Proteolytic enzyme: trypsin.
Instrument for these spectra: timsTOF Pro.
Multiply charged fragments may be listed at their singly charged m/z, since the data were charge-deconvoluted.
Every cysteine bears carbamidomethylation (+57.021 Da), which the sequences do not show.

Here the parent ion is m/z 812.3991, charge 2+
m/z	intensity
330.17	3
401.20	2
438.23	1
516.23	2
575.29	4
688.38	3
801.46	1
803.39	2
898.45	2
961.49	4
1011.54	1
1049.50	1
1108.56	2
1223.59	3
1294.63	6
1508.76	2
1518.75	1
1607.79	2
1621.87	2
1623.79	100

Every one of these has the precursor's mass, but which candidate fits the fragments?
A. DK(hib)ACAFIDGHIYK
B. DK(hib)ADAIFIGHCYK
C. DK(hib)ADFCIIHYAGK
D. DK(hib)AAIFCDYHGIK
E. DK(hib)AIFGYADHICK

DK(hib)ADFCIIHYAGK (C). Matches (b and y ions) = 5 for A, 7 for B, 13 for C, 5 for D and 5 for E.

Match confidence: very likely
Fragment ions:
b2 330.17
b3 401.20
y4 438.23
b4 516.23
y5 575.29
y6 688.38
y7 801.46
precursor-H2O++ 803.39
y8 961.49
b8 1049.50
y9 1108.56
y10 1223.59
y11 1294.63
y12 1508.76
precursor 1623.79